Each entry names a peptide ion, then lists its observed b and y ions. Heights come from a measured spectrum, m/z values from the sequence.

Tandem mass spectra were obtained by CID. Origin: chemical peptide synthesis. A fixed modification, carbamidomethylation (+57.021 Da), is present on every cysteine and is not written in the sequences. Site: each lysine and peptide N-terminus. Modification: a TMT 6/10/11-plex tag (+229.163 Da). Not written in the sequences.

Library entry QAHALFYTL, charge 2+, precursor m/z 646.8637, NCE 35
233.150	3	y2
319.185	20	b4 2+
358.229	1	b1
375.727	42	b5 2+
396.213	4	y3
429.266	4	b2
449.261	100	b6 2+
530.792	75	b7 2+
543.281	4	y4
566.325	10	b3
581.316	46	b8 2+
637.362	23	b4
727.403	1	y6
750.446	32	b5
897.514	25	b6
1060.578	5	b7

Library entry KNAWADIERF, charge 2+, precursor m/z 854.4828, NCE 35
322.187	11	y2
451.230	2	y3
515.316	5	b5 2+
564.314	79	y4
572.829	47	b6 2+
587.428	12	b1
629.371	8	b7 2+
679.341	8	y5
693.893	18	b8 2+
701.471	11	b2
750.378	12	y6
771.943	69	b9 2+
772.508	57	b3
936.457	10	y7
958.587	10	b4
1007.495	5	y8
1029.625	10	b5
1121.537	16	y9
1144.651	100	b6
1257.736	5	b7
1386.778	14	b8

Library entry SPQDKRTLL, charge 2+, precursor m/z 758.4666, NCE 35
317.202	10	b1
430.300	25	y5 2+
502.335	2	y4
542.314	3	b3
585.853	6	b6 2+
600.369	11	y8 2+
636.377	3	b7 2+
657.341	98	b4
692.919	11	b8 2+
859.593	100	y5
974.620	2	y6
1014.598	1	b5
1199.731	15	y8

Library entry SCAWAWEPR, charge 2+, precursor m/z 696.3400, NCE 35
272.172	64	y2
317.202	4	b1
401.214	1	y3
477.233	7	b2
548.270	11	b3
587.294	5	y4
658.331	8	y5
734.349	18	b4
805.386	34	b5
844.410	9	y6
915.447	7	y7
991.466	25	b6
1075.478	7	y8
1120.508	100	b7
1217.561	2	b8

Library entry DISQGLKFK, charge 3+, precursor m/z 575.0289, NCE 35
345.197	41	b1
376.276	21	y1
440.805	21	y3 2+
458.281	17	b2
497.347	10	y4 2+
523.344	38	y2
525.857	24	y5 2+
545.313	10	b3
589.887	10	y6 2+
600.871	45	b7 2+
633.403	55	y7 2+
673.372	14	b4
674.405	17	b8 2+
689.945	100	y8 2+
730.393	14	b5
843.477	14	b6
880.602	7	y3
1050.708	3	y5

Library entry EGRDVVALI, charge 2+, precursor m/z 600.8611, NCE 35
245.186	3	y2
344.185	26	b4 2+
359.213	4	b1
393.719	7	b5 2+
415.292	1	y4
443.253	17	b6 2+
478.772	56	b7 2+
514.360	2	y5
535.314	100	b8 2+
572.335	6	b3
687.362	7	b4
786.431	2	b5
842.509	7	y8
885.499	5	b6
956.536	13	b7
1069.620	3	b8

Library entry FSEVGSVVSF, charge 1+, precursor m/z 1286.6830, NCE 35
377.239	13	b1
464.271	20	b2
593.313	100	b3
595.309	71	y6
692.382	65	b4
694.377	86	y7
749.403	40	b5
823.420	2	y8
836.435	85	b6
935.504	79	b7
1034.572	87	b8
1121.604	22	b9

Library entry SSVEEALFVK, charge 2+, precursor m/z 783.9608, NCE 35
317.202	11	b1
376.276	74	y1
403.771	2	y5 2+
404.234	20	b2
475.344	65	y2
503.303	25	b3
622.413	89	y3
632.345	58	b4
735.497	52	y4
761.388	86	b5
806.534	60	y5
832.425	88	b6
935.576	49	y6
945.509	100	b7
1064.619	56	y7
1092.578	74	b8
1163.687	20	y8
1191.646	54	b9
1250.719	23	y9